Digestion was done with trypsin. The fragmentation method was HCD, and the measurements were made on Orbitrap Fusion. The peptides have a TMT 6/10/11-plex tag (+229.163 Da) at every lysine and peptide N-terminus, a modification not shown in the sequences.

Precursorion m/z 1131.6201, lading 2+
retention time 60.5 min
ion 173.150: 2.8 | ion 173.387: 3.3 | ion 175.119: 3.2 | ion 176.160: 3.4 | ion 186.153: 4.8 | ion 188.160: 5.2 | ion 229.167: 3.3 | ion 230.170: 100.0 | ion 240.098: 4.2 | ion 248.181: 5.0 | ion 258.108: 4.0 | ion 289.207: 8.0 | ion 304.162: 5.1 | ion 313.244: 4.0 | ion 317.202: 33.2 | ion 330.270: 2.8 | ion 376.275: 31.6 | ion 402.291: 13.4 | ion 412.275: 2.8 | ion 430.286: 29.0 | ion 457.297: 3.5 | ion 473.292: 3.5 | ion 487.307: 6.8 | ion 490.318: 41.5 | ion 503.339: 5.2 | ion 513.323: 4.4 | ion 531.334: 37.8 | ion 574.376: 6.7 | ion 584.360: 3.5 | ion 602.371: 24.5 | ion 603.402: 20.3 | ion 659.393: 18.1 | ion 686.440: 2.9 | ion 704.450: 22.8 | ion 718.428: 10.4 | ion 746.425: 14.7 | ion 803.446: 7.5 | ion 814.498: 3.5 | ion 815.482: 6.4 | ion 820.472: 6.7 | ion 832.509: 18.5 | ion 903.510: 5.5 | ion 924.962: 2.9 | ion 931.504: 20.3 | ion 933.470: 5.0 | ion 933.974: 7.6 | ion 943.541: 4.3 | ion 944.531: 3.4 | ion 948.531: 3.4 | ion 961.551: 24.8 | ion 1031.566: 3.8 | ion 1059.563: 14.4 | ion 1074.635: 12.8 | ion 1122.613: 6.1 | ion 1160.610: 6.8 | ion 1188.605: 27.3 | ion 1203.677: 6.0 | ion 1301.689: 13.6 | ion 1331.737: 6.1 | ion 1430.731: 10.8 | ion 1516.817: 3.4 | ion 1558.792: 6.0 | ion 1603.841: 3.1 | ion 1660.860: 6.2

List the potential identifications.
SLTAGSGQQEIEQTINK (confidence 0.99)

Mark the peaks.
intact tag 230.170 | QE-18 internal 240.098 | QE internal 258.108 | a1 289.207 | b1 317.202 | y1 376.275 | a2 402.291 | b2-18 412.275 | b2 430.286 | y2-17 473.292 | y2 490.318 | a3 503.339 | b3-18 513.323 | b3 531.334 | a4 574.376 | b4-18 584.360 | b4 602.371 | y3 603.402 | b5 659.393 | y4-18 686.440 | y4 704.450 | a6 718.428 | b6 746.425 | b7 803.446 | y5-18 814.498 | y5-17 815.482 | y5 832.509 | a8 903.510 | b8 931.504 | y6-18 943.541 | y6-17 944.531 | y6 961.551 | a9 1031.566 | b9 1059.563 | y7 1074.635 | p-18^2 1122.613 | a10 1160.610 | b10 1188.605 | y8 1203.677 | b11 1301.689 | y9 1331.737 | b12 1430.731 | y11 1516.817 | b13 1558.792 | y12 1603.841 | y13 1660.860

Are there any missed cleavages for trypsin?
The peptide contains none.

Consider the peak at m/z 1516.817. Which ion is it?
The ion y11 gives the peak at m/z 1516.817; it corresponds to the last 11 residues (GQQEIEQTINK), charge 1+.

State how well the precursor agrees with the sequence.
We calculate m/z 1131.6207, so the error is -0.5 ppm.

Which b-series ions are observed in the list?
b1, b2, b3, b4, b5, b6, b7, b8, b9, b10, b11, b12 and b13.